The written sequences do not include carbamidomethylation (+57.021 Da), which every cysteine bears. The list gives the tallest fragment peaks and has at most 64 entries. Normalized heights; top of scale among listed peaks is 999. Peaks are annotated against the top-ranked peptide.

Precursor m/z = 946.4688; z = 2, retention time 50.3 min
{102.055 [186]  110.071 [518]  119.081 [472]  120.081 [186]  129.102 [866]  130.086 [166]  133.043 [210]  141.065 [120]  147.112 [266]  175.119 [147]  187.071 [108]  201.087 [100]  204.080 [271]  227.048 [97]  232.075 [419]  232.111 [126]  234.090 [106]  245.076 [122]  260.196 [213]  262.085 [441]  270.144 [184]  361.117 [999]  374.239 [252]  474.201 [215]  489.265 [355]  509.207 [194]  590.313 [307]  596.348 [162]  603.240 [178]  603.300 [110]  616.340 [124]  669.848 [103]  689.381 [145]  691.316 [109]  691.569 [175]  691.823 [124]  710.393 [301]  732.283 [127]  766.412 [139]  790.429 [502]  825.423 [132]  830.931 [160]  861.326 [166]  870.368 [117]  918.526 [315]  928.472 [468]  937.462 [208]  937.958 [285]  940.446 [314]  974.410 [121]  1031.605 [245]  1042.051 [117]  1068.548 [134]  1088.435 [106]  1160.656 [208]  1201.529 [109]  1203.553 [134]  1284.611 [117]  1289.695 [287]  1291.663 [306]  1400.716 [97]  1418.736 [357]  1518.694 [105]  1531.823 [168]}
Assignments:
  147.11 y1
  260.20 y2
  374.24 y3
  489.27 y4
  590.31 y5
  689.38 y6
  790.43 y7
  918.53 y8
  1031.61 y9
  1160.66 y10
  1289.70 y11
  1418.74 y12
  1531.82 y13
  766.41 y13++
  830.93 y14++
  232.08 b2
  361.12 b3
  474.20 b4
  603.24 b5
  732.28 b6
  861.33 b7
  974.41 b8
  1203.55 b10
  1518.69 b13
  129.10 y1-H2O
  130.09 y1-NH3
  1400.72 y12-H2O
  1284.61 b11-H2O
  133.04 a1
  204.08 a2
  937.46 p-H2O++
  937.96 p-NH3++
  201.09 internal-AE
  102.06 E immonium
Peptide matches: {"CAELEEELKTVTN[+0.9840]NLK": "confident, 99%"}
PTMs: deamidation on N13
Matched intensity: 60%
Protein: Tropomyosin alpha-1 chain (TPM1, P09493)
Species: Homo sapiens
Residues the ladder does not order: C1-A2

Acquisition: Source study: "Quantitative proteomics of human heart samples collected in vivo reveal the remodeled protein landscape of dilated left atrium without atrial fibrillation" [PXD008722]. The biological source of the sample is Homo sapiens. Conditions of this sample: material: right atrium biopsy; clinical group: mitral valve regurgitation; fraction: 12. Protease: trypsin. Instrument: Q Exactive; fragmentation: HCD.